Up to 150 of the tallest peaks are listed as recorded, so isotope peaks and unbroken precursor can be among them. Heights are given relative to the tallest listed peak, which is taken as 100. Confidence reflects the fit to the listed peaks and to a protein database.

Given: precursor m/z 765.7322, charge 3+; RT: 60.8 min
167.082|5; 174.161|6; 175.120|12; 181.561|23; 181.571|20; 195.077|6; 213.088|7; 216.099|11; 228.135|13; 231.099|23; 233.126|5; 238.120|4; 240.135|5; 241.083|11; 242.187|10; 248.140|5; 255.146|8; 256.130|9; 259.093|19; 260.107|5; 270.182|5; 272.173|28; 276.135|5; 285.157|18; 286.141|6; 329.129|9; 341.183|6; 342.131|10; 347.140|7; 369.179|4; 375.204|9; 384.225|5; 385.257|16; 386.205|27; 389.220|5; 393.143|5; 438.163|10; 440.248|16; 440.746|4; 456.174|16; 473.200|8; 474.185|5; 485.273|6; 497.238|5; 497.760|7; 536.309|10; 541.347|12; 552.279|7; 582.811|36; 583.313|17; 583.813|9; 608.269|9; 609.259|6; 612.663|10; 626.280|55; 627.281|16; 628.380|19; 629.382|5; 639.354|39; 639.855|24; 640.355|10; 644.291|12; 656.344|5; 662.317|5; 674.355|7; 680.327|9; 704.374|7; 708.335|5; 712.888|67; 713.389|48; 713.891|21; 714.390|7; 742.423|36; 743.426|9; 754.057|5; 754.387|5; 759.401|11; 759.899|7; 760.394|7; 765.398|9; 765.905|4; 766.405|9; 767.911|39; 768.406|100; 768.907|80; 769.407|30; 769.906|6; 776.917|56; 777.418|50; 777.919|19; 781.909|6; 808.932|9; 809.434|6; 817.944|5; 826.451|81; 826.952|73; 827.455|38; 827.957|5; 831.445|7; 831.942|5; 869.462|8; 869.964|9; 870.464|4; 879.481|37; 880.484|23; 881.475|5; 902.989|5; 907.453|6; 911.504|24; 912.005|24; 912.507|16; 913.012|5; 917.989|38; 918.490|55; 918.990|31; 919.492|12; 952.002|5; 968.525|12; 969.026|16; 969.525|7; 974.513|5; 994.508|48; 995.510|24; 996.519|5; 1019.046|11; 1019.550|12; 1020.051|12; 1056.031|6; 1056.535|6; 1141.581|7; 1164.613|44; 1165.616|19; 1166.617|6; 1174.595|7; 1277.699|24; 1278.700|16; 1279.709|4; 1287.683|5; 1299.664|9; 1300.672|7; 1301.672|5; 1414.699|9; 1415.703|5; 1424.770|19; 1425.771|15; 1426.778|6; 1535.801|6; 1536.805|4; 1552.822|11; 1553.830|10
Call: EETNK(+42.01)VQFLK(+42.01)DHNSGVLPR [fairly high, 90%]
Modifications: acetylation on K5 and acetylation on K10; Elemental formula: C100H159N29O33; Calculated mass: 2294.1655 Da; Precursor mass error: +4.0 ppm; Intensity explained: 76%; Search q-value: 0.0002; Source protein: Serine/threonine-protein phosphatase 2B catalytic subunit A2 (CMP2, P14747); Location: 524-542; Taxon: Saccharomyces cerevisiae; Measured neutral mass: 2294.175 Da
Peak labels: 175.120 [y1], 216.099 [int(TN)], 228.135 [int(VQ)], 231.099 [a2], 241.083 [b2-H2O], 242.187 [int(K(+42.01)V-CO)], 248.140 [int(QF-CO)], 255.146 [y2-NH3], 259.093 [b2], 270.182 [int(K(+42.01)V)], 272.173 [y2], 276.135 [int(QF)], 285.157 [int(NK(+42.01))], 286.141 [int(K(+42.01)D)], 342.131 [b3-H2O], 375.204 [int(VQF)], 384.225 [int(NK(+42.01)V)], 385.257 [y3], 386.205 [int(TNK(+42.01))], 389.220 [int(QFL)], 440.248 [y8 2+], 440.746 [y8 2+ 13C], 456.174 [b4-H2O], 474.185 [b4], 485.273 [int(TNK(+42.01)V)], 497.760 [y9 2+], 541.347 [y5], 582.811 [y10 2+], 583.313 [y10 2+ 13C], 583.813 [y10 2+ 13C2], 626.280 [b5-H2O], 627.281 [b5-H2O 13C], 628.380 [y6], 629.382 [y6 13C], 639.354 [y11 2+], 639.855 [y11 2+ 13C], 640.355 [y11 2+ 13C2], 644.291 [b5], 704.374 [y12-NH3 2+], 712.888 [y12 2+], 713.389 [y12 2+ 13C], 713.891 [y12 2+ 13C2], 714.390 [y12 2+ 13C3], 742.423 [y7], 743.426 [y7 13C], 767.911 [y13-H2O 2+], 768.406 [y13-NH3 2+], 768.907 [y13-NH3 2+ 13C], 769.407 [y13-NH3 2+ 13C2], 769.906 [y13-NH3 2+ 13C3], 776.917 [y13 2+], 777.418 [y13 2+ 13C], 777.919 [y13 2+ 13C2], 817.944 [y14-NH3 2+], 826.451 [y14 2+], 826.952 [y14 2+ 13C], 827.455 [y14 2+ 13C2], 827.957 [y14 2+ 13C3], 879.481 [y8], 880.484 [y8 13C], 902.989 [y15-NH3 2+], 911.504 [y15 2+], 912.005 [y15 2+ 13C], 912.507 [y15 2+ 13C2], 913.012 [y15 2+ 13C3], 968.525 [y16 2+], 969.026 [y16 2+ 13C], 969.525 [y16 2+ 13C2], 994.508 [y9], 995.510 [y9 13C], 996.519 [y9 13C2], 1019.046 [y17 2+], 1019.550 [y17 2+ 13C], 1020.051 [y17 2+ 13C2], 1164.613 [y10], 1165.616 [y10 13C], 1166.617 [y10 13C2], 1277.699 [y11], 1278.700 [y11 13C], 1279.709 [y11 13C2], 1424.770 [y12], 1425.771 [y12 13C], 1426.778 [y12 13C2], 1535.801 [y13-NH3], 1536.805 [y13-NH3 13C], 1552.822 [y13], 1553.830 [y13 13C]

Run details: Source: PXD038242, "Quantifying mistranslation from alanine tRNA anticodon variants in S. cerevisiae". The sample was sourced from Saccharomyces cerevisiae. Conditions of this sample: material: cells; medium: medium lacking leucine and uracil. For digestion, trypsin was used. The fragmentation method was HCD, and the measurements were made on Orbitrap Eclipse.